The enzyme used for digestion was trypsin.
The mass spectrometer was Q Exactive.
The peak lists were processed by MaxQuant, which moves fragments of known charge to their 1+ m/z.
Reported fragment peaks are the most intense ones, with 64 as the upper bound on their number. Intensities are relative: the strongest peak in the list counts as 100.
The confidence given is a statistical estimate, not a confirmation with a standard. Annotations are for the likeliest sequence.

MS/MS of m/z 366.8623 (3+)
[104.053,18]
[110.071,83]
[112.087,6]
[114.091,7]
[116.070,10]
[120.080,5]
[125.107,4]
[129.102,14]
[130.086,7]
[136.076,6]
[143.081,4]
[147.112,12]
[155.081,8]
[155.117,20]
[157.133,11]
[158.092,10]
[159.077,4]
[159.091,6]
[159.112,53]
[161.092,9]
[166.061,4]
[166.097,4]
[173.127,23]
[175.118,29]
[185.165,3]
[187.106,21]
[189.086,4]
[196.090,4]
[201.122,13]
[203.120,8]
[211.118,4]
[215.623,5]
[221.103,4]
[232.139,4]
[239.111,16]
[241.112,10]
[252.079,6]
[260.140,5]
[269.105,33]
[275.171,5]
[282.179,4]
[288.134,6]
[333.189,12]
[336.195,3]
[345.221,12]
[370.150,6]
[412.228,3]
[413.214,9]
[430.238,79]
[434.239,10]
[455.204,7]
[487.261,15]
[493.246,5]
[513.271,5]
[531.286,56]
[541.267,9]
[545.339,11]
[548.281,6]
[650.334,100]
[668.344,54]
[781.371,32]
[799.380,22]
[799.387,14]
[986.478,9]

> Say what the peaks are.
175.118  y1
333.189  y3
430.238  y4
215.623  y4^2
531.286  y5
668.344  y6
799.387  y7
493.246  y9^2
201.122  b2
158.092  y1-NH3
412.228  y4-H2O
513.271  y5-H2O
650.334  y6-H2O
781.371  y7-H2O
282.179  b3-H2O
173.127  a2
159.077  internal SA
159.112  internal SV-CO
187.106  internal SV
211.118  internal HT-CO
221.103  internal HT-H2O
239.111  internal HT
241.112  internal MH-CO
269.105  internal MH
370.150  internal MHT
455.204  internal SVMH
104.053  immonium M
110.071  immonium H
112.087  immonium R-NH3

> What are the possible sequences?
LSVMHTPSAR
Estimated confidence: near certain, 99%
Next best: nothing close

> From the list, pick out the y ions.
y1, y3, y4, y5, y6, y7 and y9.

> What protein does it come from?
Acetyl-CoA hydrolase (DASC09_051350, A0AAV5QSB4, Saccharomycopsis crataegensis), residues 403 to 412 (shared; other genes: 1).

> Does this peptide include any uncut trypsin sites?
None.